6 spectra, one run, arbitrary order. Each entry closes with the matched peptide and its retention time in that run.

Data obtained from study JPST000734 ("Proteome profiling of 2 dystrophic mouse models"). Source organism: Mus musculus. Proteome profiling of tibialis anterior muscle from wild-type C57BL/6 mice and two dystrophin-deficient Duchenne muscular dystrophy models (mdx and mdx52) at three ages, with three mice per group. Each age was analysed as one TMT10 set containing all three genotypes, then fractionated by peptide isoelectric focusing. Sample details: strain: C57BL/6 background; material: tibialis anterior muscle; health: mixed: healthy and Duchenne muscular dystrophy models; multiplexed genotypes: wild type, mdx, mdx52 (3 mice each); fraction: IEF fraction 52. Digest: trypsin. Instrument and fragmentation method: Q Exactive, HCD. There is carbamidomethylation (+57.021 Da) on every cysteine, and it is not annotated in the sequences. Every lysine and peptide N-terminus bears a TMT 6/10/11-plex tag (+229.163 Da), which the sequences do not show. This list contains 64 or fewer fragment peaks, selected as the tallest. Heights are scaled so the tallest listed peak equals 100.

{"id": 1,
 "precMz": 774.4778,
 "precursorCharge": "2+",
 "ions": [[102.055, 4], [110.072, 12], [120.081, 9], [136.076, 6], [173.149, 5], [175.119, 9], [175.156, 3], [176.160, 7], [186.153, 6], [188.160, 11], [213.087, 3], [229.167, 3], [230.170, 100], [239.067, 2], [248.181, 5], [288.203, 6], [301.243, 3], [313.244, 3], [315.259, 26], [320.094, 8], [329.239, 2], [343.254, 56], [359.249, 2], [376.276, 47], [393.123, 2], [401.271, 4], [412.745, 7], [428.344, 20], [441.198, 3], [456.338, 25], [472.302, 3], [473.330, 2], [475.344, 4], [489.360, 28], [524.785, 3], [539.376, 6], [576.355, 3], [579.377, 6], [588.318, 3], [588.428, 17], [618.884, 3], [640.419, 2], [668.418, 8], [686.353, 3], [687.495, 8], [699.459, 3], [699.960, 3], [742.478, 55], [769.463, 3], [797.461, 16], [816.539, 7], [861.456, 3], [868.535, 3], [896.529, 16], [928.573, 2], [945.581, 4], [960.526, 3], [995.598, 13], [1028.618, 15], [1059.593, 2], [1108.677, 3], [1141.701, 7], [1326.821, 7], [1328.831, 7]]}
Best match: LIM[Oxidation]EEVVLK
Estimated confidence: 99%
Close rivals: -
Ions assigned:
immonium E: 102.055
cleaved tag: 230.170
a1: 315.259
b1: 343.254
y1-NH3: 359.249
y1: 376.276
a2: 428.344
b2: 456.338
y2: 489.360
b3-CH4SO: 539.376
y3: 588.428
b4-CH4SO: 668.418
y4: 687.495
parent-CH4SO^2+: 742.478
b5-CH4SO: 797.461
y5: 816.539
b5: 861.456
b6-CH4SO: 896.529
y6: 945.581
b6: 960.526
b7-CH4SO: 995.598
y7-CH4SO: 1028.618
b7: 1059.593
b8-CH4SO: 1108.677
y8-CH4SO: 1141.701
Eluted at 50.7 min

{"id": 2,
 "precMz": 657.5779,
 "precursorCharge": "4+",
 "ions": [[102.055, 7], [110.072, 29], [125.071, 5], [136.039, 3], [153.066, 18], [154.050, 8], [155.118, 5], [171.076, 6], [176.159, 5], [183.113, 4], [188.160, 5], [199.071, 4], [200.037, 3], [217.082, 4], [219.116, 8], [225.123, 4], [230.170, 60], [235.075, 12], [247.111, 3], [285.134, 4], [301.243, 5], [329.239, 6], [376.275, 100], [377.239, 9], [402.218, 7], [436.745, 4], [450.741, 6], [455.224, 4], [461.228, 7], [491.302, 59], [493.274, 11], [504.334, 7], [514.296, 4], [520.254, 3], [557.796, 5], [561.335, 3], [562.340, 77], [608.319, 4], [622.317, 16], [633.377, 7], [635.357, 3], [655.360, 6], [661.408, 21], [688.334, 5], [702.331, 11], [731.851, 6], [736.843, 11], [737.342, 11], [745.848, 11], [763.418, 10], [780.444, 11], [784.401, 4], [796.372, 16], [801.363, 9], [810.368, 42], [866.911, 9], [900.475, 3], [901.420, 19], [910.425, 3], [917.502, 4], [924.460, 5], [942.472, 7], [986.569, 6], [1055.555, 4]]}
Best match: FHTVRDEECSELSM[Oxidation]VADK
Estimated confidence: 99%
Close rivals: -
Ions assigned:
immonium E: 102.055
immonium H: 110.072
int. SE-H2O: 199.071
int. SE: 217.082
int. M[Oxidation]V-CO: 219.116
cleaved tag: 230.170
int. SM[Oxidation]: 235.075
int. M[Oxidation]V: 247.111
y1: 376.275
b1: 377.239
y2: 491.302
b6^2+: 493.274
b2: 514.296
b7^2+: 557.796
y3: 562.340
b8^2+: 622.317
y4: 661.408
b9^2+: 702.331
b10-H2O^2+: 736.843
b10-NH3^2+: 737.342
b10^2+: 745.848
b11-H2O^2+: 801.363
b11^2+: 810.368
b12^2+: 866.911
b13-H2O^2+: 901.420
b13^2+: 910.425
Eluted at 37.0 min

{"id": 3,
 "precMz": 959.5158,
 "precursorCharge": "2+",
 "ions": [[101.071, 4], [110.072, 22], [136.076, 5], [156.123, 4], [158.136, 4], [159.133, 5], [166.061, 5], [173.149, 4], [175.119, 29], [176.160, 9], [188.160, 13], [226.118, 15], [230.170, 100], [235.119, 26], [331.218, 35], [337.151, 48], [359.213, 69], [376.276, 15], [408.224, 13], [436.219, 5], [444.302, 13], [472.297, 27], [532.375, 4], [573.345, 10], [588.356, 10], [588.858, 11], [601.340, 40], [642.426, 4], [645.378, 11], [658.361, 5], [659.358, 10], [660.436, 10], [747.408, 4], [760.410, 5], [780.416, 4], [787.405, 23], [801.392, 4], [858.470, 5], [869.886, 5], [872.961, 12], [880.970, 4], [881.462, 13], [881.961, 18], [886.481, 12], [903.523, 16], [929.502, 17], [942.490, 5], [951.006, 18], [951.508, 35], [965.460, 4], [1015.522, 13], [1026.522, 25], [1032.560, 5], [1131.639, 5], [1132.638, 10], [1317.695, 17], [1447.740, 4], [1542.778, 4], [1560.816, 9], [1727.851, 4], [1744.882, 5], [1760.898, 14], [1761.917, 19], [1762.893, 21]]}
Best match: ELEGEVENEQKR
Estimated confidence: 99%
Close rivals: -
Ions assigned:
immonium Q: 101.071
y1: 175.119
cleaved tag: 230.170
a1: 331.218
b1: 359.213
a2: 444.302
b2: 472.297
y2: 532.375
a3: 573.345
b3: 601.340
y3-H2O: 642.426
b4: 658.361
y9^2+: 659.358
y3: 660.436
y11^2+: 780.416
b5: 787.405
y5: 903.523
parent-NH3^2+: 951.006
parent-NH3^2+ isotope: 951.508
b7: 1015.522
y6: 1032.560
y7: 1131.639
y9: 1317.695
Eluted at 26.3 min

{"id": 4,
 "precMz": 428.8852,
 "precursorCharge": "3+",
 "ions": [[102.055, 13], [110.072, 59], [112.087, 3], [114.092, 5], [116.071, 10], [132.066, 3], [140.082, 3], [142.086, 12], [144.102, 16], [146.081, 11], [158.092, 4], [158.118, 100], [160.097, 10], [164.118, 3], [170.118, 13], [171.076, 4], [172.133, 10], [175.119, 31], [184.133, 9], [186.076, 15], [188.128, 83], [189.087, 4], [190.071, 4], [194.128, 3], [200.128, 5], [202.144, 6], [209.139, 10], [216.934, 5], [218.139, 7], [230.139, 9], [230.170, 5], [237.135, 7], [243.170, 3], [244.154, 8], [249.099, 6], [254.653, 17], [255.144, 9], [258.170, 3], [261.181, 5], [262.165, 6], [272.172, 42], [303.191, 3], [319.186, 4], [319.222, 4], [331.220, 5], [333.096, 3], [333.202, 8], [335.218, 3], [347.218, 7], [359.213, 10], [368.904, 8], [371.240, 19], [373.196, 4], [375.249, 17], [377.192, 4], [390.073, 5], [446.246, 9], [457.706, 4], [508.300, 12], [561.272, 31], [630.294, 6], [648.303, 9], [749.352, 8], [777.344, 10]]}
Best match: ESDSEHVPR
Estimated confidence: 99%
Close rivals: -
Ions assigned:
immonium E: 102.055
immonium H: 110.072
immonium R-NH3: 112.087
y1-NH3: 158.092
y1: 175.119
cleaved tag: 230.170
y4^2+: 254.653
y2-NH3: 255.144
y2: 272.172
a1: 331.220
b1: 359.213
y3: 371.240
b2: 446.246
b6^2+: 457.706
y4: 508.300
b3: 561.272
b4-H2O: 630.294
b4: 648.303
a5: 749.352
b5: 777.344
Eluted at 15.6 min

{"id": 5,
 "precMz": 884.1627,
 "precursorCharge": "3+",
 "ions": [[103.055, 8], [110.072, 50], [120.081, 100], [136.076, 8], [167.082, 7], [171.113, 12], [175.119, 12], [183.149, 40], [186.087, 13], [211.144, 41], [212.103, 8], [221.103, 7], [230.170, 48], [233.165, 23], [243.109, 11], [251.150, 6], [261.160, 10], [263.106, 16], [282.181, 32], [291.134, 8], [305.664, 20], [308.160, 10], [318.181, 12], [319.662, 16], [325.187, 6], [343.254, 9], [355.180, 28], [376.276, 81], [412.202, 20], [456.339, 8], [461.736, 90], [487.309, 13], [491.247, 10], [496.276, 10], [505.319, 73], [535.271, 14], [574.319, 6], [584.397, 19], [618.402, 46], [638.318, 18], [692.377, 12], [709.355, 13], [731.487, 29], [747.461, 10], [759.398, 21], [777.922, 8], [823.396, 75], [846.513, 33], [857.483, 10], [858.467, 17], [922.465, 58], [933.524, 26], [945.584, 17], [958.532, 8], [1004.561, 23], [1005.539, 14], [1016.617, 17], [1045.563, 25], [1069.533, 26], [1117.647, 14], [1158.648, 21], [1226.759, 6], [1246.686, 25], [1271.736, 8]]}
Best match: M[Oxidation]NFANVFIGANPLAVDLLEK
Estimated confidence: 99%
Close rivals: -
Ions assigned:
immonium F: 120.081
int. IG: 171.113
int. PL-CO: 183.149
int. AN: 186.087
int. PL: 211.144
int. NP: 212.103
cleaved tag: 230.170
int. FI-CO: 233.165
int. GAN: 243.109
int. FI: 261.160
int. PLA: 282.181
int. FIG: 318.181
int. NPL: 325.187
y1: 376.276
y2-H2O: 487.309
b2: 491.247
int. PLAVD: 496.276
y2: 505.319
b3-CH4SO: 574.319
y3: 618.402
b3: 638.318
b4: 709.355
y4: 731.487
b5-CH4SO: 759.398
b5: 823.396
y5: 846.513
b6-CH4SO: 858.467
b6: 922.465
y6: 945.584
b7-CH4SO: 1005.539
y7: 1016.617
b7: 1069.533
y9: 1226.759
b10-CH4SO: 1246.686
Eluted at 60.7 min

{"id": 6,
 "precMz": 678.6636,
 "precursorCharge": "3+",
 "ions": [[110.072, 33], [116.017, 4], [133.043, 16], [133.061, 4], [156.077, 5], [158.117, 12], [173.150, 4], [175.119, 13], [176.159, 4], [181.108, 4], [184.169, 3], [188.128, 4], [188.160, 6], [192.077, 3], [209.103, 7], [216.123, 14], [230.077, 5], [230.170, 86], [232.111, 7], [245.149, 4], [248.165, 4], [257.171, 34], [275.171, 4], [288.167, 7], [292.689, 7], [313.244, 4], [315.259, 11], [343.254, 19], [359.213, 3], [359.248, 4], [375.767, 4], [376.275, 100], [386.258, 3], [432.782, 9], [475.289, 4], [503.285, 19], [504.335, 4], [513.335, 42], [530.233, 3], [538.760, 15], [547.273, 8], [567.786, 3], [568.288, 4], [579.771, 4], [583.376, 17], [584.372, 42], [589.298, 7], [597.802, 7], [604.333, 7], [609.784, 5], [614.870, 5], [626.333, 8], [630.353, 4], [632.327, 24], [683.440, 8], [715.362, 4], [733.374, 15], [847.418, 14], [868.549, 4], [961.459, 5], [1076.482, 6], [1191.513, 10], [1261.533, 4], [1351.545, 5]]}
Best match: LCETNNDDCVAHK
Estimated confidence: 99%
Close rivals: -
Ions assigned:
immonium H: 110.072
immonium C(cam): 133.043
int. AH-CO: 181.108
int. AH: 209.103
int. ND: 230.077
cleaved tag: 230.170
y2^2+: 257.171
y3^2+: 292.689
a1: 315.259
b1: 343.254
y1-NH3: 359.248
y1: 376.275
a2: 475.289
b2: 503.285
y2: 513.335
y3: 584.372
a3: 604.333
b3: 632.327
y4: 683.440
b4-H2O: 715.362
b4: 733.374
b5: 847.418
b6: 961.459
b7: 1076.482
b8: 1191.513
b9: 1351.545
Eluted at 26.3 min